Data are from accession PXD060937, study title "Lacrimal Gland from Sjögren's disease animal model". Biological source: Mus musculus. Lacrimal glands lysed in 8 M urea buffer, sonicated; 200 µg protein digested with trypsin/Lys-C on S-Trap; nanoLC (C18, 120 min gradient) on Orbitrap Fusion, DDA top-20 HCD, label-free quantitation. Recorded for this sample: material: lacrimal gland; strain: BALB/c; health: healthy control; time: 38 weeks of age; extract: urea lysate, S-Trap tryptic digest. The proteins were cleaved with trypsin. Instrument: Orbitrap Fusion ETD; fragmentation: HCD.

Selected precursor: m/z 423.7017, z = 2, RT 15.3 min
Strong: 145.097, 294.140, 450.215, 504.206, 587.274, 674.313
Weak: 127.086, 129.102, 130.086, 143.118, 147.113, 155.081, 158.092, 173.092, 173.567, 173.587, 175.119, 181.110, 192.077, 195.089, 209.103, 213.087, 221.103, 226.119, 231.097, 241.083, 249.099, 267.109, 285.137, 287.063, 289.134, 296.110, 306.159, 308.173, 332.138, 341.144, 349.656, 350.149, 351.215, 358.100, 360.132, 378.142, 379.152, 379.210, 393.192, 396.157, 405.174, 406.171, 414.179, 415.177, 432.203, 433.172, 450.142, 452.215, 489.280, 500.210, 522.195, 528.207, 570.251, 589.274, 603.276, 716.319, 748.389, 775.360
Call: ATAVAHC[Methylthio]K 0.99
Modified residues: methylthio (MMTS) blocking on C7
Chemical formula: C34H59N11O10S2
Calculated mass: 845.3888 Da
Mass error: +0.1 ppm
Matched intensity: 35%
Cleavages seen: 7 of 7
Protein match: Small ribosomal subunit protein uS9 (Rps16, P14131)
Location: 19-26
Cleavage: one end was not made by the enzyme
Ion assignments:
129.10	y1-H2O
130.09	y1-NH3
145.10	a2
147.11	y1
155.08	b2-H2O
173.09	b2
226.12	b3-H2O
296.11	y2
308.17	VAH internal
358.10	AHC[Methylthio] internal
379.21	AVAH internal
433.17	y3
504.21	y4
603.28	y5
674.31	y6
775.36	y7